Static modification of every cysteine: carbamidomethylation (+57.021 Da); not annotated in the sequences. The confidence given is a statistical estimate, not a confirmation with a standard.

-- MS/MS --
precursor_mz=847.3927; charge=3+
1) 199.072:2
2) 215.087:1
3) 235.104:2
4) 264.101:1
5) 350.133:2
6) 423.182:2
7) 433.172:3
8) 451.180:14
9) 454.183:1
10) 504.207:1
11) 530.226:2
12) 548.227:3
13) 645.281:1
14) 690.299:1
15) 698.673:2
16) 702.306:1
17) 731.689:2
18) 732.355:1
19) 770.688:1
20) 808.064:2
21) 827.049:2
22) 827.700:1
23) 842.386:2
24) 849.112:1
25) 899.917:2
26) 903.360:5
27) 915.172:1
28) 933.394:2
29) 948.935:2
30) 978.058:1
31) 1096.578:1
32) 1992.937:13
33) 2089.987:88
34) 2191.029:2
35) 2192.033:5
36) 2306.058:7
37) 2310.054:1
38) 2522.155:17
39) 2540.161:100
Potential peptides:
* SFDTPPPPM(ox)DEK(but)HNYYTSISK [0.30]
Neutral mass: 2539.156 Da
Fragment matches: 235.104 b2+, 350.133 b3+, 423.182 a4+, 433.172 b4-H2O+, 451.180 b4+, 530.226 b5-H2O+, 548.227 b5+, 645.281 b6+, 842.386 y13-H2O++, 899.917 y14++, 1992.937 y16+, 2089.987 y17+, 2191.029 y18+, 2192.033 y18+ M+1, 2306.058 y19+, 2540.161 prec+

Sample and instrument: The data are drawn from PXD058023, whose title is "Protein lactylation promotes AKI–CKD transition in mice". The sample was prepared from Mus musculus. Sample details: material: kidney. The peptides come from proteins digested with trypsin. Instrument = timsTOF Pro. The software merged each recognised isotope cluster into one peak at charge 1.